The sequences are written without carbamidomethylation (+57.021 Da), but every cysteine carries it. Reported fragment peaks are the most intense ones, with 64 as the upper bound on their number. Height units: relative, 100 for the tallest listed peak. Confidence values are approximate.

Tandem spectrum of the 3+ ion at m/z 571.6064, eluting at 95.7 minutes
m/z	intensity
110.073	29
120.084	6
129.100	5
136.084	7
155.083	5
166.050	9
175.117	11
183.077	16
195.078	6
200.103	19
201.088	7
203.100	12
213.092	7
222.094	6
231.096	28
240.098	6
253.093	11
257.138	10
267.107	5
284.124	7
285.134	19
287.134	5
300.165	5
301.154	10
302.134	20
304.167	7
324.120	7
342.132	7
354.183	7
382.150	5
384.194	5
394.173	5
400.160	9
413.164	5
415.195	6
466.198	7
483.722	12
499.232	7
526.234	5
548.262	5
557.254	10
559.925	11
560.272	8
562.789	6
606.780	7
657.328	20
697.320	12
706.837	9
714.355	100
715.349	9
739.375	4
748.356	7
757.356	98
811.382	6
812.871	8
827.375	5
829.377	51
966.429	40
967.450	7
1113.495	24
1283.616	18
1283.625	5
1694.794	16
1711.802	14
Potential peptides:
  AQTEAVFHDGPQQQ(deam)R - 0.80
  AQTEAVFHDGPQQ(deam)QR - 0.10
  AQTEAVFHDGPQ(deam)QQR - 0.05
Too few site-determining ions to place the modification firmly.
Precursor neutral mass: 1711.797 Da
What each peak is (first sequence): y1 175.117, y2 304.167, y4 560.272, y5 657.328, y6 714.355, y7 829.377, y7++ 415.195, y8 966.429, y8++ 483.722, y9 1113.495, y9++ 557.254, y10++ 606.780, y11 1283.616, y12++ 706.837, y13++ 757.356, b2 200.103, b3 301.154, y2-NH3 287.134, y6-NH3 697.320, y7-H2O 811.382, y9-H2O++ 548.262, y13-H2O++ 748.356, y14-NH3++ 812.871, b2-NH3 183.077, b3-NH3 284.124, b4-NH3 413.164, internal GP 155.083, internal EA 201.088, internal TE 231.096, internal HD 253.093, internal FH-CO 257.138, internal FH 285.134, internal TEA 302.134, internal FHD 400.160, internal VFHD 499.232, Imm-H 110.073, Imm-F 120.084

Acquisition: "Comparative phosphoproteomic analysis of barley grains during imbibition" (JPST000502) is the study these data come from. Sample conditions: organism: Hordeum vulgare; strain: Golden Promise; material: embryo; extract: phosphopeptide enrichment (HAMMOC, titania). Cleavage enzyme: trypsin. The experiment used TripleTOF 5600 as its mass spectrometer.